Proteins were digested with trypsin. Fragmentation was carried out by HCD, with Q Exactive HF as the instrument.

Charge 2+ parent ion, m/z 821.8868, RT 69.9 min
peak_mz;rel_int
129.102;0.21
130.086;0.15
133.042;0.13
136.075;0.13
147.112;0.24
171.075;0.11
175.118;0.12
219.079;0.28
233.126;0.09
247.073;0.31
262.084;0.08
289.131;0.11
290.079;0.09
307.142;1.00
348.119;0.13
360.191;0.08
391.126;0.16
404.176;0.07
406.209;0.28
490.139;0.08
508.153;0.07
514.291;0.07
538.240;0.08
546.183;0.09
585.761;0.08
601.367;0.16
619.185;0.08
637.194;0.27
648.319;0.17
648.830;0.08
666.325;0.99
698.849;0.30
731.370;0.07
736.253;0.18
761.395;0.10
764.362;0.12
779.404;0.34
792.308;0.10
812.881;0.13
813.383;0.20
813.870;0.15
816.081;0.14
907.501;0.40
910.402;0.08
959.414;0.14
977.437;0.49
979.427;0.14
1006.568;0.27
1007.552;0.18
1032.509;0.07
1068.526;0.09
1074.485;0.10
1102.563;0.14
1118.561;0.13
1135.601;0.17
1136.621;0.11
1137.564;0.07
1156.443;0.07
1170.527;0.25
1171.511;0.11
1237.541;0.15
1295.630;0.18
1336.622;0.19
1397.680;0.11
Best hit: DMTC(+57.02)EVKLPYVC(+57.02)K
Match probability: 0.99
Formula: C70H115N17O22S3
Mass error: +1.6 ppm
Explained intensity: 74%
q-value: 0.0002
From protein: Regenerating islet-derived protein 3-beta (Reg3b, P35230)
Protein positions: 160-172
Order not shown by the fragments: none
Ions assigned: 129.10 is y1-H2O, 130.09 is y1-NH3, 133.04 is immonium C(cam), 136.08 is immonium Y, 147.11 is y1, 219.08 is a2, 247.07 is b2, 262.08 is TC(+57.02) internal, 289.13 is y2-H2O, 290.08 is C(+57.02)E internal, 307.14 is y2, 348.12 is b3, 360.19 is PYV internal, 391.13 is TC(+57.02)E internal, 406.21 is y3, 490.14 is b4-H2O, 508.15 is b4, 619.19 is b5-H2O, 637.19 is b5, 648.32 is y10++, 666.33 is y5, 698.85 is y11++, 736.25 is b6, 764.36 is y12++, 779.40 is y6, 812.88 is prec-H2O++, 813.38 is prec-NH3++, 907.50 is y7, 959.41 is b8-H2O, 977.44 is b8, 1006.57 is y8, 1074.49 is b9, 1118.56 is y9-NH3, 1135.60 is y9, 1237.54 is b10, 1295.63 is y10, 1336.62 is b11